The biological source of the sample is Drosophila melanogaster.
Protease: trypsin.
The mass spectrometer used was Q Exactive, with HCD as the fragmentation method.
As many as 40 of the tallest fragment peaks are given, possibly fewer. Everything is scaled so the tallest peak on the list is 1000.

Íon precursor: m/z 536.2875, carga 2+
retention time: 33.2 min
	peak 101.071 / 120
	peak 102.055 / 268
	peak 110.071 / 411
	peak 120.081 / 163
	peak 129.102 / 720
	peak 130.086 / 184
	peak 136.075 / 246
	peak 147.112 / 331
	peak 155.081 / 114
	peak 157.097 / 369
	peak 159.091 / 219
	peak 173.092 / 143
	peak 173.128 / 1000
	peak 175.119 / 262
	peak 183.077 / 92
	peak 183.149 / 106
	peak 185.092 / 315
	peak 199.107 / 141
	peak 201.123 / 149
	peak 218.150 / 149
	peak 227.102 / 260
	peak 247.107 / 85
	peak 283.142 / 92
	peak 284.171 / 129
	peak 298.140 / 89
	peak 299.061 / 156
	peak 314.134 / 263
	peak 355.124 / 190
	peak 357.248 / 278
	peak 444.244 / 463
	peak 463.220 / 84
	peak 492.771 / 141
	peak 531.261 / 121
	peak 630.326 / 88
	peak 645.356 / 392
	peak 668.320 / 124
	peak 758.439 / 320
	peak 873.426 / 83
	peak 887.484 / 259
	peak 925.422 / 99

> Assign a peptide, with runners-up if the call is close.
SPEISSNPIK
Confidence: high, 99%

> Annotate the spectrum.
mz,ion
147.11,y1
357.25,y3
645.36,y6
758.44,y7
887.48,y8
444.24,y8^2
492.77,y9^2
185.09,b2
314.13,b3
129.10,y1-H2O
130.09,y1-NH3
157.10,a2
102.06,E immonium

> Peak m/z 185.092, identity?
The signal at m/z 185.092 corresponds to b2, namely the first 2 residues (SP), charge 1+.

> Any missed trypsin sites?
There are none.

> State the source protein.
Serrate RNA effector molecule homolog (Ars2, Q9V9K7), residues 459 to 468; it is shared, with other genes numbering 1.

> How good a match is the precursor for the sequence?
Theoretical m/z = 536.2877, thus error = -0.3 ppm.